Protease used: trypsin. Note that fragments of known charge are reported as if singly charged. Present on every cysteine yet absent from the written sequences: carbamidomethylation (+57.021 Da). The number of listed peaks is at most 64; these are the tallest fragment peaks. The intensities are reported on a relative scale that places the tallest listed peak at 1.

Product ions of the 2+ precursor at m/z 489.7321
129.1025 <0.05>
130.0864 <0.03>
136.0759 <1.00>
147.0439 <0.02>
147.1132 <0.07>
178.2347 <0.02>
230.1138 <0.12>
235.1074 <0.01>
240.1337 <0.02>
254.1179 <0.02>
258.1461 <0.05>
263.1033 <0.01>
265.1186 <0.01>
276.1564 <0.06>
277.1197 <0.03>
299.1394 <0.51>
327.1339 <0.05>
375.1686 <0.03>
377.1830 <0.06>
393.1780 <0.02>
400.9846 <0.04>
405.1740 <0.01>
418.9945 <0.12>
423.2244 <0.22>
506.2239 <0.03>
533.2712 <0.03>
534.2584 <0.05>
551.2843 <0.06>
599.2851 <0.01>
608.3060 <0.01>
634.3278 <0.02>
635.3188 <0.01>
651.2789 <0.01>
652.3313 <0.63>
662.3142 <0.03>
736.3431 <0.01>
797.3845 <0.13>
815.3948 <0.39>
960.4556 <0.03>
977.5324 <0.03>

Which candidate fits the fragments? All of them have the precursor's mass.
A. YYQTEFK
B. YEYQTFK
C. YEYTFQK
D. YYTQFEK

Candidate D: YYTQFEK. The number of matched b and y ions is 5 for A, 2 for B, 2 for C and 7 for D.

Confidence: 99%
Ion assignments: 136.0759 is Y immonium, 652.3313 is y5, 299.1394 is a2, 815.3948 is y6, 423.2244 is y3, 797.3845 is y6-H2O, 230.1138 is internal TQ, 147.1132 is y1, 276.1564 is y2, 551.2843 is y4, 377.1830 is internal TQF, 534.2584 is y4-NH3, 327.1339 is b2, 129.1025 is y1-H2O, 258.1461 is y2-H2O, 277.1197 is internal FE, 130.0864 is y1-NH3, 506.2239 is internal TQFE, 533.2712 is y4-H2O, 375.1686 is internal YTQ-H2O, 393.1780 is internal YTQ, 265.1186 is internal YT